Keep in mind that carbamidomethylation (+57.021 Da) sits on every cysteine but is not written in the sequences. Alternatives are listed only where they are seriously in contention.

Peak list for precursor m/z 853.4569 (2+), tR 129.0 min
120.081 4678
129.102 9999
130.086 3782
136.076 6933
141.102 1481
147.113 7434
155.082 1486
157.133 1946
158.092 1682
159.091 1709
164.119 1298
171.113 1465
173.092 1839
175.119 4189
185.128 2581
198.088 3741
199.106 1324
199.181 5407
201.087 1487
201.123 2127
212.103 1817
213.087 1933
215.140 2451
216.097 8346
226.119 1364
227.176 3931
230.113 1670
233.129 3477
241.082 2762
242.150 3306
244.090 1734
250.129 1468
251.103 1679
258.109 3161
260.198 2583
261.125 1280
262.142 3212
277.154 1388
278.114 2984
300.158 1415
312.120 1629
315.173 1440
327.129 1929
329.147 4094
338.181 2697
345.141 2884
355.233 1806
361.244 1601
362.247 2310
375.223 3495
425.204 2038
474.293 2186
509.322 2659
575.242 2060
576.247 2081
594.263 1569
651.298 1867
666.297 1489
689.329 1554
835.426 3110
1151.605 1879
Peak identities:
- 147.113: y1
- 262.142: y2
- 375.223: y3
- 474.293: y4
- 1151.605: y10
- 227.176: b2
- 355.233: b3
- 129.102: y1-H2O
- 130.086: y1-NH3
- 835.426: y7-NH3
- 199.181: a2
- 300.158: internal LAD
- 329.147: internal QEA
- 136.076: imm Y
First choice: ILQEALADYNTVLDK
How sure: 99%
Modifications: none
Monoisotopic mass: 1704.8934 Da
Precursor mass error: +3.4 ppm
Share of listed intensity explained: 36%
Protein: Intraflagellar transport protein 74 (IFT74, Q6RCE1)
Taxon: Chlamydomonas reinhardtii
Measured neutral mass: 1704.899 Da
Order not shown by the fragments: E4-A5, L6-T11

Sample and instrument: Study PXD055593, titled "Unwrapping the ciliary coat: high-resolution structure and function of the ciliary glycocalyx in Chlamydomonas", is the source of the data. Sample species: Chlamydomonas reinhardtii. The study characterises the ciliary glycocalyx of Chlamydomonas reinhardtii, whose main component is the mucin-like glycoprotein FMG1B, using cryo-EM, cryo-ET and proteomics, and compares wild type with fmg1b and fmg1a-fmg1b mutants. The runs deposited here are in-source CID LC-MS/MS analyses of isolated cilia from the wild-type strain, used to identify N-glycosites of FMG1B. Digest: trypsin. MS/MS on Q Exactive HF, fragmentation by HCD.